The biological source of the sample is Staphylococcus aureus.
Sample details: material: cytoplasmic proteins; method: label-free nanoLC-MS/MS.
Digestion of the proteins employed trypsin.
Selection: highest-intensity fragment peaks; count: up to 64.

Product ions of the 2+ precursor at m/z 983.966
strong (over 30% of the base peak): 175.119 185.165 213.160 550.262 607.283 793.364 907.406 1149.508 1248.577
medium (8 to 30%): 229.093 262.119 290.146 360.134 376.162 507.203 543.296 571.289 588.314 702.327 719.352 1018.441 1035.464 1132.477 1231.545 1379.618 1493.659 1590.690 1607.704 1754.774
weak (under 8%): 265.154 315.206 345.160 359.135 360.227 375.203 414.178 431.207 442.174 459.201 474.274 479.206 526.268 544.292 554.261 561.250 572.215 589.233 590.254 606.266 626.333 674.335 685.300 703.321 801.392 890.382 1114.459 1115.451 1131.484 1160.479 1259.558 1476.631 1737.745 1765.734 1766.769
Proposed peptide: VIFNNMVNQNWGPYDR 99%
Mods: none
Calculated mass: 1965.9156 Da
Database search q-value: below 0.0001
Observed mass: 1965.917 Da
Interpreted peaks: y1 = 175.119; a2 = 185.165; b2 = 213.160; NN internal = 229.093; FN internal = 262.119; y2 = 290.146; NMV internal = 345.160; NNM internal = 360.134; b3 = 360.227; IFN internal = 375.203; FNN internal = 376.162; NNMV internal = 459.201; b4 = 474.274; FNNM internal = 507.203; y4 = 550.262; b5-NH3 = 571.289; b5 = 588.314; y5-NH3 = 590.254; y5 = 607.283; b6-NH3 = 702.327; b6 = 719.352; y6 = 793.364; b7-NH3 = 801.392; y7-NH3 = 890.382; y7 = 907.406; y8-NH3 = 1018.441; y8 = 1035.464; y9-NH3 = 1132.477; y9 = 1149.508; y10-NH3 = 1231.545; y10 = 1248.577; y11 = 1379.618; y12-NH3 = 1476.631; y12 = 1493.659; y13 = 1607.704; y14-NH3 = 1737.745; y14 = 1754.774